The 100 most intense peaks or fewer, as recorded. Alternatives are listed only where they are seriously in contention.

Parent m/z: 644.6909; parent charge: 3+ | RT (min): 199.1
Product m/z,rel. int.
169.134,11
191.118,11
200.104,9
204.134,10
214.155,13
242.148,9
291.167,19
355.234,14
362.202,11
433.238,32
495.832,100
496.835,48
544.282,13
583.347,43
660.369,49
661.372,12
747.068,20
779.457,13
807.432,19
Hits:
1. QILVEPVFAQFVQAASGK [confident, 99%]
Modified residues: none; Formula: C90H142N22O25; Theoretical neutral mass: 1931.0516 Da; Precursor error: -0.4 ppm; Explained intensity: 58%; Bond coverage: 10 of 17; Order not fixed by the main ion series: Q1-I2, V4-E5, P6-V7, F8-Q10, V12-Q13, G17-K18
Matched peaks: internal AQ (200.104); y2 (204.134); a2 (214.155); b2 (242.148); y3 (291.167); b3 (355.234); y4 (362.202); y5 (433.238); y6-NH3 (544.282); b5 (583.347); y7 (660.369); y7 iso1 (661.372); b7 (779.457); y8 (807.432)

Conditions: Protein digestion was performed with trypsin. The peptides were measured on Q Exactive.